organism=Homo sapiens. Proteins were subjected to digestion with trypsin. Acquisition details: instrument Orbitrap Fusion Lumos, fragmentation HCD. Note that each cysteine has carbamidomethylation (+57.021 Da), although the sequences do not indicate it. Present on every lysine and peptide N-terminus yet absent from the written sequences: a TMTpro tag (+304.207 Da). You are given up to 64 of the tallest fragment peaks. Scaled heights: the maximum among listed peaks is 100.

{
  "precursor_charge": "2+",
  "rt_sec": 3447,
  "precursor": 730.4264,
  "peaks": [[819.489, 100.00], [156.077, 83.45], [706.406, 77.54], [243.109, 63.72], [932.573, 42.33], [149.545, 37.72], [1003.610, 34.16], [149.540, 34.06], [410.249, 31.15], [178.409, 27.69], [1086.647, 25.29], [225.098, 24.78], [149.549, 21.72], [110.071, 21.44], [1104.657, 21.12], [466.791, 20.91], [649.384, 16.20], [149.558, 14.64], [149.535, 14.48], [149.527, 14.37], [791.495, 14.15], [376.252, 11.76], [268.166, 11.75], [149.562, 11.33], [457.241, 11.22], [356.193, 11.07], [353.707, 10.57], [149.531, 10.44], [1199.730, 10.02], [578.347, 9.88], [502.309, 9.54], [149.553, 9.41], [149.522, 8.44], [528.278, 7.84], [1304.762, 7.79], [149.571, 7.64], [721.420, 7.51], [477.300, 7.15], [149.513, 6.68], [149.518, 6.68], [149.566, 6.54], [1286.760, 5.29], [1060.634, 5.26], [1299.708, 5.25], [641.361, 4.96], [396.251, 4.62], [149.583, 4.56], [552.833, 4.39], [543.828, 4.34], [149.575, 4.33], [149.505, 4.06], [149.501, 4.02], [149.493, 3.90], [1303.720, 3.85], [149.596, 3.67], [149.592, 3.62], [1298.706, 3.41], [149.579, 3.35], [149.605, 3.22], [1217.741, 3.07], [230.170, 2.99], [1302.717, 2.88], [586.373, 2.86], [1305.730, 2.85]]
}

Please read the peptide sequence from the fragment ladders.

Neutral precursor mass: 1458.838 Da, from m/z 730.4264 at charge 2+.

y ions in order from the C-terminus, measured from water plus a proton (19.018):
y1 156.077: +137.059 = H
y2 243.109: +87.032 = S
y3 356.193: +113.084 = L/I
y4 457.241: +101.048 = T
y5 528.278: +71.037 = A
y6 641.361: +113.083 = L/I
MH+ exceeds the last y ion by 818.48, corresponding to a gap that this step does not resolve

b series | from N-terminus | start H+ (1.007):
b1 376.252: +375.245 = A with the terminal +304.21
b2 477.300: +101.048 = T
b3 578.347: +101.047 = T
b4 649.384: +71.037 = A
b5 706.406: +57.022 = G
b6 819.489: +113.083 = L/I
b7 932.573: +113.084 = L/I
b8 1003.610: +71.037 = A
b9 1104.657: +101.047 = T
b10 1217.741: +113.084 = L/I
Last b ion to whole peptide (MH+, less water): 224.09 = a gap that fits H + S (order open)

The peptide ATTAGILATLSH is the match, with a theoretical mass of 1458.837 Da. The masses do not tell L from I, so that choice is not read from the ladders.

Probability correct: 99%
Peak identities: 110.07 [immonium H], 156.08 [y1], 225.10 [y2-H2O], 243.11 [y2], 356.19 [y3], 376.25 [b1], 457.24 [y4], 477.30 [b2], 528.28 [y5], 578.35 [b3], 641.36 [y6], 649.38 [b4], 706.41 [b5], 721.42 [precursor-H2O++], 791.50 [a6], 819.49 [b6], 932.57 [b7], 1003.61 [b8], 1086.65 [b9-H2O], 1104.66 [b9], 1199.73 [b10-H2O], 1217.74 [b10], 1286.76 [b11-H2O]